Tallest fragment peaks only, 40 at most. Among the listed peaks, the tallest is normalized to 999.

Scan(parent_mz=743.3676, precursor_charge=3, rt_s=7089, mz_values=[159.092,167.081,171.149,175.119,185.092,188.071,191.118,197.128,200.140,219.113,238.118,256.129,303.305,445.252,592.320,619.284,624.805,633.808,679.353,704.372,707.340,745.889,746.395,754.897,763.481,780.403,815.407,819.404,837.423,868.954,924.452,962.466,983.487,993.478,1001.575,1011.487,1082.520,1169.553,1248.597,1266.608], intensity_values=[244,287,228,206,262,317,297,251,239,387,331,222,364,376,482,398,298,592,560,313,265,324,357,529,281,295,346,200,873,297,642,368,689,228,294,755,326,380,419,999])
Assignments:
175.119	y1
445.252	y4
592.320	y5
679.353	y6
780.403	y7
837.423	y8
924.452	y9
1011.487	y10
1082.520	y11
1169.553	y12
1266.608	y13
633.808	y13++
707.340	y14++
219.113	b2
619.284	b6
815.407	b8
962.466	b9
819.404	y8-H2O
993.478	y10-H2O
1248.597	y13-H2O
624.805	y13-H2O++
191.118	a2
167.081	internal-PS-H2O
185.092	internal-PS
197.128	internal-PV
238.118	internal-PSA-H2O
256.129	internal-PSA
Sequence: AFAQSNPVFPSASSGTSFAAQR - 0.90
Modified residues: none | Formula: C98H146N28O32 | Precursor mass error: +6.8 ppm | Intensity explained: 71% | Bond coverage: 14 of 21 | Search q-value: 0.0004 | Observed mass: 2227.081 Da | Order not shown by the fragments: A1-F2, A3-N6, P7-V8, A19-Q21

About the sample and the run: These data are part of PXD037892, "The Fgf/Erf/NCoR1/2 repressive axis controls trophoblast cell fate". Derived from Mus musculus. Experimental condition: strain: TSGFP trophoblast stem cell line; material: trophoblast stem cells; genotype: Tbl1x-3xFlag overexpression; treatment: PD0325901; dose: 3 µM; extract: anti-FLAG co-immunoprecipitation of nuclear extract, on-bead digest; method: Q Exactive HF. The digest was prepared with trypsin. Precursor fragmentation: HCD.